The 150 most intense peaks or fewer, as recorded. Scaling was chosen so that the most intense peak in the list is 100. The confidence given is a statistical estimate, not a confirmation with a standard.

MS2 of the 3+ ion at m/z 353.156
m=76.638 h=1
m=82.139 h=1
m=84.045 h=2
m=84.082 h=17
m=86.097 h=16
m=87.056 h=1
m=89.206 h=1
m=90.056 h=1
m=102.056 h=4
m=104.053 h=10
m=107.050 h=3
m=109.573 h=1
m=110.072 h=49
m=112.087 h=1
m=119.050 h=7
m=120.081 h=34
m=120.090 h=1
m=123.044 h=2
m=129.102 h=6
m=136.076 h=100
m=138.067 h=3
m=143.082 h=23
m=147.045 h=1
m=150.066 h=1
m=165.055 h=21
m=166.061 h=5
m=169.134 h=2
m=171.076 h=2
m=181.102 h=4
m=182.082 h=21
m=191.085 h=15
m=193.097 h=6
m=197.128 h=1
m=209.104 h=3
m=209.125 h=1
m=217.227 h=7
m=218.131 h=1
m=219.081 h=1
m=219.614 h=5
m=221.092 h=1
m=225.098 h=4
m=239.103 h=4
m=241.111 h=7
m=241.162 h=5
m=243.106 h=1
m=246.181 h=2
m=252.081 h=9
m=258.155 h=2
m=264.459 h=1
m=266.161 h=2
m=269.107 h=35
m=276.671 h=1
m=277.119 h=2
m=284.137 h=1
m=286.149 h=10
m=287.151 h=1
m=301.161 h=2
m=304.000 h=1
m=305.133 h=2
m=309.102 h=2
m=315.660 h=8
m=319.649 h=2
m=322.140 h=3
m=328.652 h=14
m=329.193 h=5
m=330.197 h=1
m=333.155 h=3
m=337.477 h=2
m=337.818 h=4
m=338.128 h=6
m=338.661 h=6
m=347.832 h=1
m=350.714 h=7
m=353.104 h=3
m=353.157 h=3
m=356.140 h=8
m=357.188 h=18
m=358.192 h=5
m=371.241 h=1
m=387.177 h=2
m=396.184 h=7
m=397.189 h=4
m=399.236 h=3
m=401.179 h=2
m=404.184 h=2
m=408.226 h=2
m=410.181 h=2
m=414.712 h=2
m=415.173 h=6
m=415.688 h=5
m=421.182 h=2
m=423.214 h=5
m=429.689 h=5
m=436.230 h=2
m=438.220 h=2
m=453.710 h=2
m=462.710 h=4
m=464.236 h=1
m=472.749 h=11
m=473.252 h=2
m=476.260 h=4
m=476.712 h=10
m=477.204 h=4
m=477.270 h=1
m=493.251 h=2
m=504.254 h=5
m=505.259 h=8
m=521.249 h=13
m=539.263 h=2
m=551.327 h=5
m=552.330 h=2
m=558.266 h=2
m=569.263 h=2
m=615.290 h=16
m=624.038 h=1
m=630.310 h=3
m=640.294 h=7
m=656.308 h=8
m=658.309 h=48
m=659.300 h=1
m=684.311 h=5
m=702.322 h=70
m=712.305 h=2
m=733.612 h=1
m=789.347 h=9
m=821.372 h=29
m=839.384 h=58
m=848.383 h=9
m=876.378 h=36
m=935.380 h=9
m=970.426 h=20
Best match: SMHSGRYGY
Match probability: 99%
Molecular formula: C45H64N14O14S; Calculated mass: 1056.4447 Da; Bond coverage: 8 of 8; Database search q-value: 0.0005; Protein match: Homeobox protein Hox-A5 (HOXA5, P20719); Taxon: Homo sapiens; Neutral mass: 1056.446 Da; Stretches of unproven order: none
Peak assignments: 136.076 -> immonium Y; 702.322 -> y6; 839.384 -> y7; 110.072 -> immonium H; 876.378 -> b8; 269.107 -> internal-MH; 821.372 -> y7-18; 182.082 -> y1; 970.426 -> y8; 615.290 -> y5; 191.085 -> a2; 328.652 -> b6^2+; 476.712 -> y8-18^2+; 104.053 -> immonium M; 848.383 -> a8; 356.140 -> b3; 241.111 -> internal-MH-28; 338.128 -> b3-18; 684.311 -> y6-18; 429.689 -> b8-18^2+; 225.098 -> internal-HS; 239.103 -> y2; 477.204 -> y8-17^2+; 353.157 -> p^3+; 410.181 -> b7^2+; 301.161 -> internal-SGR; 438.220 -> internal-HSGR; 401.179 -> b7-18^2+; 319.649 -> b6-18^2+; 558.266 -> y4; 221.092 -> y2-18; 112.087 -> immonium R-17; 219.081 -> b2

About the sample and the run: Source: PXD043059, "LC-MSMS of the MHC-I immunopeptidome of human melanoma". organism=Homo sapiens. Sample conditions: extract: MHC class I immunoprecipitated peptides. No protease was added before measurement. Data acquired on orbitrap.